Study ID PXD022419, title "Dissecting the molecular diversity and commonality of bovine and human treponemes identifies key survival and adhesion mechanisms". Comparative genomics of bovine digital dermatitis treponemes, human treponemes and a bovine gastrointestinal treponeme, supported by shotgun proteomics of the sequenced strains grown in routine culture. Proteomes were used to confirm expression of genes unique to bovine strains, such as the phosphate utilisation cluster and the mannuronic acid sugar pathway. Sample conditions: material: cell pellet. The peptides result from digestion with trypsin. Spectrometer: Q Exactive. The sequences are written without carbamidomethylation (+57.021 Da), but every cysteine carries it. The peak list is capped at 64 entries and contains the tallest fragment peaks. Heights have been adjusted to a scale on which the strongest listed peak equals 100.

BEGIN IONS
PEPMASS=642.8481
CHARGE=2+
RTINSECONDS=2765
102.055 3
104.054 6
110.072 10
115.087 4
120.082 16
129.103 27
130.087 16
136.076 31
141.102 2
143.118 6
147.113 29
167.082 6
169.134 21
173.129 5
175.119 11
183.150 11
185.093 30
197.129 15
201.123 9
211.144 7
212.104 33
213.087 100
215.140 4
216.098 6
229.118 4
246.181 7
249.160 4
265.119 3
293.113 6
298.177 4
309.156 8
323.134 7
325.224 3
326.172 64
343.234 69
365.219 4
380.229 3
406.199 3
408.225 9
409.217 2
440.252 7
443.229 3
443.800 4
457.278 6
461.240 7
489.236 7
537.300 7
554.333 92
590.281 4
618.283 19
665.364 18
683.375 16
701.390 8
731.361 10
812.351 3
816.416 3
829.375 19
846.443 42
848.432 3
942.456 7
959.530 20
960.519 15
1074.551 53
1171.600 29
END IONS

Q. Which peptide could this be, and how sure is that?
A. IPDLYEPNPVK [0.99]

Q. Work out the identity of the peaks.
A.
imm E: 102.06
y1-H2O: 129.10
y1-NH3: 130.09
imm Y: 136.08
y1: 147.11
internal-PV-CO: 169.13
a2: 183.15
internal-PD-CO: 185.09
internal-PV: 197.13
internal-DL-CO: 201.12
b2: 211.14
internal-PN: 212.10
internal-PD: 213.09
internal-DL: 229.12
y2: 246.18
internal-YE-CO: 265.12
internal-YE: 293.11
a3: 298.18
internal-PNP: 309.16
y3-H2O: 325.22
b3: 326.17
y3: 343.23
internal-LYE: 406.20
internal-PNPV: 408.23
y4-NH3: 440.25
y4: 457.28
internal-PDLY: 489.24
y5-NH3: 537.30
y5: 554.33
internal-PDLYE: 618.28
y6-H2O: 665.36
y6: 683.38
b6: 731.36
y7: 846.44
b8: 942.46
y8: 959.53
y9: 1074.55
y10: 1171.60

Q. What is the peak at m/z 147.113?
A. m/z 147.113 corresponds to y1, i.e. the last residue (K), charge 1+.

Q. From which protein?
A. Treponemal membrane protein A (HMPREF9195_01440, A0AA87NPU8, Treponema medium), residues 152 to 162.